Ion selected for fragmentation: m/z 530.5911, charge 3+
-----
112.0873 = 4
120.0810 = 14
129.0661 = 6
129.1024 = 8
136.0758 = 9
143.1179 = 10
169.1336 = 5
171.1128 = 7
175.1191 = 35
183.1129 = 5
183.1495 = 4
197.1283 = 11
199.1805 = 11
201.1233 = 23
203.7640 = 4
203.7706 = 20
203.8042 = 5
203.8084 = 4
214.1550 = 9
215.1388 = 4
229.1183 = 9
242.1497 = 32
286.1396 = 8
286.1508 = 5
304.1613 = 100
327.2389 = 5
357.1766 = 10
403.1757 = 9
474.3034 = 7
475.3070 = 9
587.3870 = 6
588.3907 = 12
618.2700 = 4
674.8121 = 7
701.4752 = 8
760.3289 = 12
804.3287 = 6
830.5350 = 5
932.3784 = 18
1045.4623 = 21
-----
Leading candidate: AGILGDLEDMRDER - strong
Modifications: none
Elemental formula: C64H108N20O25S
Calculated monoisotopic mass: 1588.7515 Da
Precursor mass error: -0.0 ppm
Explained intensity: 56%
Backbone bonds with an ion: 5 of 13
Precursor neutral mass: 1588.751 Da
Order not shown by the fragments: A1-G2, G5-D12
Peak labels: y1 175.1191, y2 304.1613, y10²⁺ 618.2700, y11²⁺ 674.8121, b2 129.0661, b3 242.1497, y2-H2O 286.1508, y6-NH3 804.3287, a3 214.1550, int(GI-CO) 143.1179, int(GI) 171.1128, int(DL-CO) 201.1233, int(DL) 229.1183, int(LGD) 286.1396, int(DMR) 403.1757, Imm-R-NH3 112.0873

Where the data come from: The peptides come from proteins digested with trypsin. The instrument used was Q Exactive.